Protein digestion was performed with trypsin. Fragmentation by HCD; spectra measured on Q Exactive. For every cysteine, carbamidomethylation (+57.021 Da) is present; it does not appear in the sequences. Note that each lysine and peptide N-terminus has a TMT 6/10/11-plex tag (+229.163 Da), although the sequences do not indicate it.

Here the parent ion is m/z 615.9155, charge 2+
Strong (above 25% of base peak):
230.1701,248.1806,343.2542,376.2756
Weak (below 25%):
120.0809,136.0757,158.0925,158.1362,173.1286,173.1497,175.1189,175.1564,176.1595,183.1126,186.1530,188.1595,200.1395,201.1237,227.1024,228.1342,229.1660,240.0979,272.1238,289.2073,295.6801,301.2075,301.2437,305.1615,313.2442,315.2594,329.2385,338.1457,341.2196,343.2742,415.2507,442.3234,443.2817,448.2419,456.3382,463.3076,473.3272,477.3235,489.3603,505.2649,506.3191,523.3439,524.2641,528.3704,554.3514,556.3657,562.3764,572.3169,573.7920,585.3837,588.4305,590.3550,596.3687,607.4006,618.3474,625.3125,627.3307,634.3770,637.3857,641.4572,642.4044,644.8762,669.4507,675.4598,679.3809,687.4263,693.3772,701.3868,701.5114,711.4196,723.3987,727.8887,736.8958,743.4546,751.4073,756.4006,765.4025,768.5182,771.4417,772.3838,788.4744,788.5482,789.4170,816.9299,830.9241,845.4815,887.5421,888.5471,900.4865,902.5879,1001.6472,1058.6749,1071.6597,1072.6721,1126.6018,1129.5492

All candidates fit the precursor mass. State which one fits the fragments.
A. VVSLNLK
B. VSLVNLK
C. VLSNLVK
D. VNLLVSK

It is D, VNLLVSK. Per candidate, the matched b and y ions number 4 for A, 4 for B, 5 for C and 11 for D.

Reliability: very high
Fragment matches: 230.1701 [cleaved tag] | 301.2437 [a1+] | 329.2385 [b1+] | 341.2196 [internal-NLL] | 376.2756 [y1+] | 443.2817 [b2+] | 463.3076 [y2+] | 528.3704 [a3+] | 556.3657 [b3+] | 562.3764 [y3+] | 607.4006 [prec-NH3++] | 641.4572 [a4+] | 669.4507 [b4+] | 675.4598 [y4+] | 768.5182 [b5+] | 788.5482 [y5+] | 902.5879 [y6+]